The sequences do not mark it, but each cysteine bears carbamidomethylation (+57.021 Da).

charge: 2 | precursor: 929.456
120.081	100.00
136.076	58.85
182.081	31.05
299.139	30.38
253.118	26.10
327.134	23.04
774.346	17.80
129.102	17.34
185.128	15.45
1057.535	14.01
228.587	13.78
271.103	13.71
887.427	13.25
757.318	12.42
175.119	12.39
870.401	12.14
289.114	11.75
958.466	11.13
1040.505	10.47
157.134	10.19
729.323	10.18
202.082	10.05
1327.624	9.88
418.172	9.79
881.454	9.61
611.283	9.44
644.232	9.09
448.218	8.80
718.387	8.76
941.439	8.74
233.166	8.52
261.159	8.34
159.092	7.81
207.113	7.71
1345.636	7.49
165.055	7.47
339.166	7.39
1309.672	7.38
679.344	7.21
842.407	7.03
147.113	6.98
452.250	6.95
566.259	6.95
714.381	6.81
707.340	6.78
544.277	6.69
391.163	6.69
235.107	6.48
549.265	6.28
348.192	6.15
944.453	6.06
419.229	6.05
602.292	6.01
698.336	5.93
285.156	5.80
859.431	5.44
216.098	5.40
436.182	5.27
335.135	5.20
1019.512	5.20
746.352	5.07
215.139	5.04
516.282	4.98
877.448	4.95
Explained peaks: 120.081: imm F, 136.076: imm Y, 182.081: y1, 299.139: a2, 253.118: y2, 327.134: b2, 774.346: b6, 185.128: internal-IA, 1057.535: b9, 271.103: internal-SNS-H2O, 887.427: b7, 757.318: b6-NH3, 870.401: b7-NH3, 289.114: internal-SNS, 958.466: b8, 1040.505: b9-NH3, 157.134: internal-IA-CO, 202.082: internal-SN, 1327.624: b12-H2O, 644.232: b5-NH3, 448.218: internal-YGNL, 941.439: b8-NH3, 233.166: internal-FL-CO, 261.159: internal-FL, 1345.636: b12, 235.107: y2-H2O, 348.192: y3-H2O, 419.229: internal-SFLA, 285.156: internal-GNL, 859.431: a7, 436.182: internal-SNSF, 335.135: internal-YGN, 746.352: a6
Peptide call: YYYGNLIAVSNSFLAY - 0.99
Modified residues: none; Calculated monoisotopic mass: 1856.8985 Da; Intensity explained: 69%; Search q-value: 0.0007; Species: Homo sapiens

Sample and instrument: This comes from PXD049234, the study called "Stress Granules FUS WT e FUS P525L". The sample derives from Homo sapiens. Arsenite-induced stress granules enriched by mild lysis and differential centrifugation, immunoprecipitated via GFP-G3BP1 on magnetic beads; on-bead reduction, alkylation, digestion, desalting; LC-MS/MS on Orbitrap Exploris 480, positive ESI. Sample details: material: stress granule immunoprecipitate; genotype: FUS P525L; treatment: anti-GFP pull-down (GFP-G3BP1); stress: sodium arsenite 0.5 mM. Protease: trypsin. MS instrument: Orbitrap Exploris 480 | fragmentation: HCD.